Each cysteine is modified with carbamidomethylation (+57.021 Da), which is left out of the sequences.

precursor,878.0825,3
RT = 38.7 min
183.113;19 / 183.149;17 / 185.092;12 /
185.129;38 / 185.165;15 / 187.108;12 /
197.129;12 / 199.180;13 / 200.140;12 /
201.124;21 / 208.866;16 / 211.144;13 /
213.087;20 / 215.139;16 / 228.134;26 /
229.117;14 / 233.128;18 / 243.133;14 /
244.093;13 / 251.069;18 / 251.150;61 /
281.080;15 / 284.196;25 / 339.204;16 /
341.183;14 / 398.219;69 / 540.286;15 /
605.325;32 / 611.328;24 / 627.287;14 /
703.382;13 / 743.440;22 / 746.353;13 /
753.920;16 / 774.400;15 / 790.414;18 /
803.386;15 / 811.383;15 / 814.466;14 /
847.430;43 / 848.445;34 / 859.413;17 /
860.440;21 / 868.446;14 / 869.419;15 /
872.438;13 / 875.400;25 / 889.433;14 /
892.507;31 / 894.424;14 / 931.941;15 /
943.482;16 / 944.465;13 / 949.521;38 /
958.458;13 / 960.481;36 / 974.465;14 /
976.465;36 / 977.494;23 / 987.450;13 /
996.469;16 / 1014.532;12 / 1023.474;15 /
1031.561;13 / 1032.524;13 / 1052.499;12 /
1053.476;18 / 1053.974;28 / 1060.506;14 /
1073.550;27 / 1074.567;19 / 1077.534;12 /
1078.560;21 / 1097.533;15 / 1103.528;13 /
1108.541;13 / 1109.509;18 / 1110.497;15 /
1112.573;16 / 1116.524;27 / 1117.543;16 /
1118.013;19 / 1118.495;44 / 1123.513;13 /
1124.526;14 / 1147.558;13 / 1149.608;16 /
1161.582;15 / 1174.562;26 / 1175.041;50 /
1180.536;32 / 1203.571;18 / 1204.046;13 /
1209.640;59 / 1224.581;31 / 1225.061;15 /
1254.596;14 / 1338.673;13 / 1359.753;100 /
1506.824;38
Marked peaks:
ion	m/z
a_2	200.140
b_2	228.134
y_4	540.286
y_11++	605.325
y_5	611.328
y_8	892.507
y_9	949.521
y_18++	1023.474
y_10	1112.573
y_11	1209.640
y_12	1338.673
Likeliest peptide: LNPDFCVDFGEEPYGPALAHEVR - highly likely, 90%
Modified residues: only the fixed ones; Calculated mass: 2631.2064 Da; Intensity explained: 13%; Cleavages seen: 9 of 22; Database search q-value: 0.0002; Precursor neutral mass: 2631.226 Da; Order taken from the database: L1-N2, P3-F5, C6-E11, P16-L18, H20-R23
Further peaks fit a co-eluting peptide: IHFPLATYAPVISAEK (2+, m/z 878.98): b_2 251.150, b_3 398.219, y_8 814.466, y_11 1149.608, y_13 1359.753, y_14 1506.824

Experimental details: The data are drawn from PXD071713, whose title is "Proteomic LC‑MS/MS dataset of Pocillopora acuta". Biological source: Pocillopora acuta. Sample details: material: whole larvae (pool of 10); time: planula larva. Digestion enzyme: trypsin. Which instrument and fragmentation? Q Exactive HF and HCD.